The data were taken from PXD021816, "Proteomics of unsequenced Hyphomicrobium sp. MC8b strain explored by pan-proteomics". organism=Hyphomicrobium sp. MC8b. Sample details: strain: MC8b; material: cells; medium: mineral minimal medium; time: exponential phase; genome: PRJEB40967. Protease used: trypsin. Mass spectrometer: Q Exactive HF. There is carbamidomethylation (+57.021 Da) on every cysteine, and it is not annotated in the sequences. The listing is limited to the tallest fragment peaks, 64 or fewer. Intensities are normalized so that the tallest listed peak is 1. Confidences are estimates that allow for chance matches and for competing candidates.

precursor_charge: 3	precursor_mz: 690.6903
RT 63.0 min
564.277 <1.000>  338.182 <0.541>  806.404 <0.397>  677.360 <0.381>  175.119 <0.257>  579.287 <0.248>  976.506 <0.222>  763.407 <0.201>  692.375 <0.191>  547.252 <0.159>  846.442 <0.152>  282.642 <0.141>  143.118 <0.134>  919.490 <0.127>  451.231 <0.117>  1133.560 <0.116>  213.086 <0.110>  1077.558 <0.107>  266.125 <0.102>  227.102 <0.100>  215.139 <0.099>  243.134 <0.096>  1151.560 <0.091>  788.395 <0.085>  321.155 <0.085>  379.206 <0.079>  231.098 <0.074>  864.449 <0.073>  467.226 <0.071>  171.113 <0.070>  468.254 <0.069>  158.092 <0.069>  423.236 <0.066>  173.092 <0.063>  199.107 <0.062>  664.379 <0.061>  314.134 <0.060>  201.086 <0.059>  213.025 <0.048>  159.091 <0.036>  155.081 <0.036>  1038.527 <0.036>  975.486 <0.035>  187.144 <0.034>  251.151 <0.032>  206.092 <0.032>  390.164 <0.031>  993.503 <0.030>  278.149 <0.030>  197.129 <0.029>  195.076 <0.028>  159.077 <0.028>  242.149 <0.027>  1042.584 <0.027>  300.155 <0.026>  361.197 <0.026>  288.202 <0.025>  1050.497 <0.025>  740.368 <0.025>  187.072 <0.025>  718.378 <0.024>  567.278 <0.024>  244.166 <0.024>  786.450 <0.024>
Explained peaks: [(175.119, "y1"), (338.182, "y2"), (467.226, "y3"), (564.277, "y4"), (282.642, "y4(2+)"), (677.360, "y5"), (806.404, "y6"), (919.490, "y7"), (976.506, "y8"), (1077.558, "y9"), (201.086, "b2"), (451.231, "b4"), (579.287, "b5"), (692.375, "b6"), (763.407, "b7"), (864.449, "b8"), (993.503, "b9"), (1151.560, "b11"), (158.092, "y1-NH3"), (321.155, "y2-NH3"), (547.252, "y4-NH3"), (788.395, "y6-H2O"), (846.442, "b8-H2O"), (975.486, "b9-H2O"), (1133.560, "b11-H2O"), (567.278, "b11-H2O(2+)"), (173.092, "a2"), (423.236, "a4"), (664.379, "a6"), (143.118, "internal GL-CO"), (159.077, "internal TG"), (171.113, "internal GL"), (199.107, "internal PE-CO"), (213.086, "internal TE-H2O"), (215.139, "internal EI-CO"), (227.102, "internal PE"), (231.098, "internal TE"), (242.149, "internal QL"), (243.134, "internal EI"), (251.151, "internal IH"), (266.125, "internal HQ"), (300.155, "internal GLE"), (379.206, "internal IHQ"), (390.164, "internal PEY")]
What it could be:
1. AEIHQLATETGLEIPEYR - almost certain, 99%
Error: +3.0 ppm | Matched intensity: 90% | Bond coverage: 15 of 17 | Measured neutral mass: 2069.049 Da | Residues the ladder does not order: A1-E2, I3-H4